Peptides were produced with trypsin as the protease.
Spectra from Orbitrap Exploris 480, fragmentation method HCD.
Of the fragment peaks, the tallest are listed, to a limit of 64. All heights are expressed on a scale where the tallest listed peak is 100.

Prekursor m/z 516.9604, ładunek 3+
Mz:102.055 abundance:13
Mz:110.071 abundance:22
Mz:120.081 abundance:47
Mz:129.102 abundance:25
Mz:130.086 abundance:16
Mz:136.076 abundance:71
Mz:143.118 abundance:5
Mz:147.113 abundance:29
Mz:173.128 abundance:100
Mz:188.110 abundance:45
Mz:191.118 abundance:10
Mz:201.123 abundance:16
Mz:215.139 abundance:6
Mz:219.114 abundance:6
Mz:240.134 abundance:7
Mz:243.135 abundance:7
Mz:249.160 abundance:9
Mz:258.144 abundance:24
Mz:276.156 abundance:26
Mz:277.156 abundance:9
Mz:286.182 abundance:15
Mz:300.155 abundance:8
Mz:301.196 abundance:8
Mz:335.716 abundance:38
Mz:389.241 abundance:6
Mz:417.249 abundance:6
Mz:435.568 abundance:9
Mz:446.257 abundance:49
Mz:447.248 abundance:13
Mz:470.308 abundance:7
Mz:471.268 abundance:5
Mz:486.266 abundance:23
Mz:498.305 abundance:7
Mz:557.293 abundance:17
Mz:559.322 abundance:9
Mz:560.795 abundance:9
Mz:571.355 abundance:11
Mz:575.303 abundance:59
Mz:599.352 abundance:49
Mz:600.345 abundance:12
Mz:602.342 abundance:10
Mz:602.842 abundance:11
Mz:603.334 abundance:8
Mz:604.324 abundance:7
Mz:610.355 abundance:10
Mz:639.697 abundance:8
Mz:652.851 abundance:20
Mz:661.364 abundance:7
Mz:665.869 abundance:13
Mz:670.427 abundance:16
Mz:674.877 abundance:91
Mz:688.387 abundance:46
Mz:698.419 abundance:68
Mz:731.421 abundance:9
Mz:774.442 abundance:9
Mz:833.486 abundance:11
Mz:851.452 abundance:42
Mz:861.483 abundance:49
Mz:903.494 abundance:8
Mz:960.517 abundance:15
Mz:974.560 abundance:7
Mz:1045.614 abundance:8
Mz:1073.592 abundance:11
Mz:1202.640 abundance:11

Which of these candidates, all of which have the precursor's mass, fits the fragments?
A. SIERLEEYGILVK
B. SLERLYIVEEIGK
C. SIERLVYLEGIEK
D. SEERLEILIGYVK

Candidate C.

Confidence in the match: high
Marked peaks: 147.113 -> y1 | 276.156 -> y2 | 389.241 -> y3 | 446.257 -> y4 | 575.303 -> y5 | 688.387 -> y6 | 851.452 -> y7 | 610.355 -> y10(2+) | 674.877 -> y11(2+) | 731.421 -> y12(2+) | 201.123 -> b2 | 486.266 -> b4 | 599.352 -> b5 | 698.419 -> b6 | 861.483 -> b7 | 974.560 -> b8 | 129.102 -> y1-H2O | 130.086 -> y1-NH3 | 258.144 -> y2-H2O | 557.293 -> y5-H2O | 665.869 -> y11-H2O(2+) | 173.128 -> a2 | 571.355 -> a5 | 670.427 -> a6 | 833.486 -> a7 | 215.139 -> internal IE-CO | 243.135 -> internal IE | 249.160 -> internal YL-CO | 277.156 -> internal YL | 300.155 -> internal LEG | 498.305 -> internal ERLV | 102.055 -> imm E | 136.076 -> imm Y